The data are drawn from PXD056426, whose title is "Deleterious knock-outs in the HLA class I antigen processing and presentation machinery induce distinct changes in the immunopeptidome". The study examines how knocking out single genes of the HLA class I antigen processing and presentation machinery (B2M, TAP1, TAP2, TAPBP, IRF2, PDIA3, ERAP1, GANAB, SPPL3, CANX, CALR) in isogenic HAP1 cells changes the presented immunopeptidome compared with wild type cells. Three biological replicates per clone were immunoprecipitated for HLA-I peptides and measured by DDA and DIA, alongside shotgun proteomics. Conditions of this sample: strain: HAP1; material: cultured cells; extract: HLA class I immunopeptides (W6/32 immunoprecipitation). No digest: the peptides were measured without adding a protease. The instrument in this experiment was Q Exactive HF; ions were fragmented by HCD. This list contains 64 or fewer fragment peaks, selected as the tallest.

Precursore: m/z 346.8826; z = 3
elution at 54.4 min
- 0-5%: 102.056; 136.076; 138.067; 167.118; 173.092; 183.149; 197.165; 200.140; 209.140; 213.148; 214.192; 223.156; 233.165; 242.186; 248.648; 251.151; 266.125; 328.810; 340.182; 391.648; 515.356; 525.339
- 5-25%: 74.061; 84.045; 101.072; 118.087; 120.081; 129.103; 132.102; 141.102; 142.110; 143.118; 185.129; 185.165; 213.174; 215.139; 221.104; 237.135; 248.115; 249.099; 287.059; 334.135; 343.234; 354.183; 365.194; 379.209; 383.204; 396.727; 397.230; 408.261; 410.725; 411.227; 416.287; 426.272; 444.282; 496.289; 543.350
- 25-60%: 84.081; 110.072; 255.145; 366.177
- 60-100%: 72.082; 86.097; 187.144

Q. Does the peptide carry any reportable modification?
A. Negative.

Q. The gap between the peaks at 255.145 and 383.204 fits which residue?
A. Observed difference: 128.059. Matching residue: glutamine (Q). Residue mass: 128.059.

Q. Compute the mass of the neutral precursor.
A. The value is 1037.626 Da, the product of (m/z − 1.00728) and 3.

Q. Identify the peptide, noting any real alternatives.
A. KITTVIQHV
Confidence: secure, 99%
Other possibilities: none in contention

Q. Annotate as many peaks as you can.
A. 118.09 y1 | 255.15 y2 | 383.20 y3 | 496.29 y4 | 248.65 y4^2 | 242.19 b2 | 343.23 b3 | 444.28 b4 | 543.35 b5 | 237.14 y2-H2O | 365.19 y3-H2O | 366.18 y3-NH3 | 426.27 b4-H2O | 525.34 b5-H2O | 214.19 a2 | 416.29 a4 | 515.36 a5 | 187.14 int IT-CO | 215.14 int IT | 266.13 int QH | 379.21 int IQH | 72.08 imm V | 74.06 imm T | 84.05 imm Q-NH3 | 84.08 imm K-NH3 | 86.10 imm L/I | 101.07 imm Q | 110.07 imm H

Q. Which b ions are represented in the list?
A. b2, b3, b4 and b5.

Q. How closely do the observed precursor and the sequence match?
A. Expected m/z 346.8817; deviation +2.5 ppm.

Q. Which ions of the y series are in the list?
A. y1, y2, y3 and y4.

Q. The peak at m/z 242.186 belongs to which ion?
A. m/z 242.186 is assigned as b2, that is, the first 2 residues (KI), charge 1+.